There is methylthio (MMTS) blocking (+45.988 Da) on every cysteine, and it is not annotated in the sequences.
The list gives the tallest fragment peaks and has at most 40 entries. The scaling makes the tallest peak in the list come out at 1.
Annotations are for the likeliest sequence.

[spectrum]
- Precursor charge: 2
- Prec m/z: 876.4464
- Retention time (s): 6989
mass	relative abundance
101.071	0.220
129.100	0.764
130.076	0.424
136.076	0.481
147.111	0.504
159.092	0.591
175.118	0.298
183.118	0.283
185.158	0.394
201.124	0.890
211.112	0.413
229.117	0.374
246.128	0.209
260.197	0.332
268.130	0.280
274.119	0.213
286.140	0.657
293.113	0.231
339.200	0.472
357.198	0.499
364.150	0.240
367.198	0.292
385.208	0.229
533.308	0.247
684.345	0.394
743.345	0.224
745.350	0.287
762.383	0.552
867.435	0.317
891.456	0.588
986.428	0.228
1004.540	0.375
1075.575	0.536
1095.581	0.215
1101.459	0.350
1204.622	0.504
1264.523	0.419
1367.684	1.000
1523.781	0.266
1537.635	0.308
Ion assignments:
  147.111 y_1
  260.197 y_2
  533.308 y_4
  891.456 y_7
  1004.540 y_8
  1075.575 y_9
  1204.622 y_10
  1367.684 y_11
  684.345 y_11^2
  1523.781 y_13
  762.383 y_13^2
  229.117 b_2
  286.140 b_3
  385.208 b_4
  129.100 y_1-H2O
  745.350 y_6-H2O
  268.130 b_3-H2O
  367.198 b_4-H2O
  201.124 a_2
  867.435 precursor-H2O^2
  274.119 int. SW
  293.113 int. YE
  364.150 int. YEA
  136.076 immonium Y
  159.092 immonium W
Assignment: EVGVYEAIKDDSWLK
Confidence: high
Elemental formula: C80H122N18O26 | Matched intensity: 69% | Bonds covered: 10 of 14 | Taxon: Gallus gallus

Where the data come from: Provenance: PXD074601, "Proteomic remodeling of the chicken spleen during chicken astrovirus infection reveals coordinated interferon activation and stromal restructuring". Sampled organism(s): Gallus gallus. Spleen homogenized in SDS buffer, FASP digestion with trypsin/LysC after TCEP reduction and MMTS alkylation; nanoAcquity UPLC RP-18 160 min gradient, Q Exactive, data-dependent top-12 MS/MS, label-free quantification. Experimental condition: strain: specific-pathogen-free White Leghorn; material: spleen; time: 4 days post-infection. Proteins were digested with trypsin. Acquired on Q Exactive.